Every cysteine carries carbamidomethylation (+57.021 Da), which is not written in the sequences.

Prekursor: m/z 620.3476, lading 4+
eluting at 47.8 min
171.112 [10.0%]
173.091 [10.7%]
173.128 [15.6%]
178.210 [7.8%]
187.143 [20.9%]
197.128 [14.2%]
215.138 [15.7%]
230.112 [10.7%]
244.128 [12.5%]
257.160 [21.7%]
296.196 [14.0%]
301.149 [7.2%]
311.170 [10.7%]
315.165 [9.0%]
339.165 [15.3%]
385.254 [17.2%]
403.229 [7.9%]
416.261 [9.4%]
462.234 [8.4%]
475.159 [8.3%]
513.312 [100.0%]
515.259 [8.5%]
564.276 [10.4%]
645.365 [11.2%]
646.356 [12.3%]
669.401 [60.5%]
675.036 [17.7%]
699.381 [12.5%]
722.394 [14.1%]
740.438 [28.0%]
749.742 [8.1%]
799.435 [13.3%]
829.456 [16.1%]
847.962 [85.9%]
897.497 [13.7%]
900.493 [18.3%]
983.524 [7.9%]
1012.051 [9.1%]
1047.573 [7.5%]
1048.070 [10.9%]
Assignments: 403.229 (y(4)), 645.365 (y(6) +KN), 799.435 (y(14)++), 847.962 (y(15)++ +P), 897.497 (y(16)++ +V), 1012.051 (y(18)++ +TQ), 675.036 (y(18)+++), 1047.573 (y(19)++ +A), 722.394 (y(20)+++ +A), 215.138 (b(2) +LT), 197.128 (b(2)-H2O), 296.196 (b(3)-H2O), 187.143 (a(2)), 301.149 (int ATQ), 1048.070 (y(19)++ 13C)
Top candidate: LTVAATQVPHAEILEFIKNGQAK
Estimated confidence: highly likely, 90%
Mods: none
Error: -1.2 ppm
Matched intensity: 37%
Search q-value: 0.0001
Protein match: Lipoprotein (MSMEG_3058, A0QWT6)
Precursor neutral mass: 2477.361 Da
Further peaks fit a co-eluting peptide: TAAAFALACDQAGVPLQR [z=3] - 173.091 (b(2)), 244.128 (b(3)), 315.165 (b(4)), 416.261 (y(3)), 462.234 (b(5)), 513.312 (y(4)), 646.356 (b(7)), 669.401 (y(6)), 740.438 (y(7)), 983.524 (y(9))

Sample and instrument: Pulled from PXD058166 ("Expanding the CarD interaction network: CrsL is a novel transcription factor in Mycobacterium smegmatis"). Species of origin: Mycolicibacterium smegmatis. Sample details: material: cells; genotype: ApeB-FLAG; treatment: anhydrotetracycline induction; dose: 10 ng/mL anhydrotetracycline; time: stationary phase (24 h); medium: Middlebrook 7H9 with 0.2% glycerol and 0.05% Tween 80; extract: anti-FLAG immunoprecipitation eluate. Digest: trypsin. Instrument: Orbitrap Fusion Lumos; fragmentation: HCD.